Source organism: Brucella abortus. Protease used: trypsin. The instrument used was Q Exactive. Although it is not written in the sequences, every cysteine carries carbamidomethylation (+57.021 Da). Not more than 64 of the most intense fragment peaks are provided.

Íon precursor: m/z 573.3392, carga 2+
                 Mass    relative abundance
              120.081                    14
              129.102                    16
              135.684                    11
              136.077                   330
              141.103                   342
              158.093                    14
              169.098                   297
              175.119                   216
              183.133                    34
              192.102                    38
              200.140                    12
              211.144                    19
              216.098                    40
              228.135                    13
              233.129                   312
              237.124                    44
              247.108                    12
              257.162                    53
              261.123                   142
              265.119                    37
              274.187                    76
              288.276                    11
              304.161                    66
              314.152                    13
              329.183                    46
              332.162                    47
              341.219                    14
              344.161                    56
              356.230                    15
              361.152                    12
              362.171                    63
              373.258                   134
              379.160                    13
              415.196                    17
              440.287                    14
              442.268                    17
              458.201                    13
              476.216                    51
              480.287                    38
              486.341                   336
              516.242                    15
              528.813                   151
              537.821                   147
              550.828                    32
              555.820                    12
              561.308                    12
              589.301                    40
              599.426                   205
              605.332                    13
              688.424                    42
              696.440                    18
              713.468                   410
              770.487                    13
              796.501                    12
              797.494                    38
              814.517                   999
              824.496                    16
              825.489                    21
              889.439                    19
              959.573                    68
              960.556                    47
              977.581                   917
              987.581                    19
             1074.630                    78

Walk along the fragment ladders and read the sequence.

The precursor at m/z 573.3392 with charge 2+ has a neutral mass of 1144.664 Da.

y ladder, read from the C-terminal end, beginning with water plus a proton (19.018):
y1 175.119: +156.101 = R
y2 274.187: +99.068 = V
y3 373.258: +99.071 = V
y4 486.341: +113.083 = L/I
y5 599.426: +113.085 = L/I
y6 713.468: +114.042 = N
y7 814.517: +101.049 = T
y8 977.581: +163.064 = Y
y9 1074.630: +97.049 = P
Spacing between the final y ion and MH+: 71.04 = A

b ions, from the N-terminus, starting at a proton (1.007):
b2 169.098: +168.091 = a gap that may be A + P (this step gives no order)
b3 332.162: +163.064 = Y

The spectrum matches APYTNILVVR, whose calculated mass is 1144.660 Da. The masses do not tell L from I, so that choice is not read from the ladders.

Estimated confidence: high, 99%
What each peak is: y7 at 814.517; y8 at 977.581; y6 at 713.468; a2 at 141.103; y4 at 486.341; imm(Y) at 136.077; internal-PY-CO at 233.129; b2 at 169.098; y1 at 175.119; y5 at 599.426; y9-H2O++ at 528.813; y9++ at 537.821; internal-PY at 261.123; y3 at 373.258; y9 at 1074.630; y2 at 274.187; y8-H2O at 959.573; internal-PYT at 362.171; internal-PYT-H2O at 344.161; y2-NH3 at 257.162; internal-PYTN at 476.216; y8-NH3 at 960.556; b3 at 332.162; internal-TNI at 329.183; internal-YT-CO at 237.124; internal-TN at 216.098; internal-PYTNI at 589.301; y8-H2O++ at 480.287; y7-NH3 at 797.494; internal-YT at 265.119; y6-NH3 at 696.440; internal-TNIL at 442.268; b4-H2O at 415.196; y3-NH3 at 356.230; y1-NH3 at 158.093; internal-NIL at 341.219; internal-NILV at 440.287; internal-NI at 228.135; b3-H2O at 314.152; internal-YTN at 379.160; y7-H2O at 796.501; internal-YTN-H2O at 361.152; internal-YT-H2O at 247.108; internal-NI-CO at 200.140